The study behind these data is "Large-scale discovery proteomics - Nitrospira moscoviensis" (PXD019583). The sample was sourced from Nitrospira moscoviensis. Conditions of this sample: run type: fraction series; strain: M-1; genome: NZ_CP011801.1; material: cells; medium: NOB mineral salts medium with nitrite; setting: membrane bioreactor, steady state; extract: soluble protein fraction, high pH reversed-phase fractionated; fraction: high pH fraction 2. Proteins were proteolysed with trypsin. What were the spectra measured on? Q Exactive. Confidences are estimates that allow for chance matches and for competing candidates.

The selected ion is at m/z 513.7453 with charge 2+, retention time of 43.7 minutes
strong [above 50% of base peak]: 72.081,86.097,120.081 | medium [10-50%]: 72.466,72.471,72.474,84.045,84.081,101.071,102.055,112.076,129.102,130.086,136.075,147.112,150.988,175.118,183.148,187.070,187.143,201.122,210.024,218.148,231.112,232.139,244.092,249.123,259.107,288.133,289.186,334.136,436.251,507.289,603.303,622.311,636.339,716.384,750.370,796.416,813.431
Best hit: EFGADAFAAK
Estimated probability: 99%
Elemental formula: C47H67N11O15; Calculated mass: 1025.4818 Da; Error: -5.6 ppm; Share of listed intensity explained: 39%; Neutral mass: 1025.476 Da; Residues whose order the peaks leave open: E1-F2
Assigned peaks: 84.05 = imm E-H2O, 84.08 = imm K-NH3, 102.06 = a1, 120.08 = imm F, 129.10 = y1-H2O, 130.09 = y1-NH3, 147.11 = y1, 201.12 = y2-NH3, 218.15 = y2, 244.09 = internal-GAD, 249.12 = a2, 259.11 = b2-H2O, 289.19 = y3, 334.14 = b3, 436.25 = y4, 507.29 = y5, 622.31 = y6, 750.37 = y8